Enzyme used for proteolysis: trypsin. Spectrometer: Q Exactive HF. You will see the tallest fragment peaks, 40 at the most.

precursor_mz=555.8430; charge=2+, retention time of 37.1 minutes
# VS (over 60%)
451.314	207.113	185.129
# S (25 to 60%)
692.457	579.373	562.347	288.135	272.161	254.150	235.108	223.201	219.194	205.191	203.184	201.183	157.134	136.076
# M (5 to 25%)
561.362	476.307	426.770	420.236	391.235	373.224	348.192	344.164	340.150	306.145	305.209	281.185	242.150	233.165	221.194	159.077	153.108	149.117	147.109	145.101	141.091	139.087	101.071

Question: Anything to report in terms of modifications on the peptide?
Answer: Yes. Mods: an iTRAQ 8-plex tag on K7.

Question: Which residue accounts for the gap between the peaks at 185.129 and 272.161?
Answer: Peak-to-peak difference 87.032; matches serine (S), residue mass 87.032.

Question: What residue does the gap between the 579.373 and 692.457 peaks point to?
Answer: Here the gap is 113.084, a match for leucine or isoleucine (L/I) with its residue mass of 113.084.

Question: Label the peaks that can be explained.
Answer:
- 101.071: imm Q
- 157.134: a2
- 159.077: internal-AS
- 185.129: b2
- 207.113: internal-SF-CO
- 235.108: internal-SF
- 242.150: internal-LQ
- 254.150: b3-H2O
- 272.161: b3
- 288.135: internal-ASF-H2O
- 305.209: whole tag
- 306.145: internal-ASF
- 348.192: internal-SFL
- 451.314: y1
- 561.362: y2-H2O
- 562.347: y2-NH3
- 579.373: y2
- 692.457: y3

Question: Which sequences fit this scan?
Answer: IASFLQK[+304.2054]
Confidence: 95%

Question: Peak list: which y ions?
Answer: y1, y2 and y3.

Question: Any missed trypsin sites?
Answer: No, none.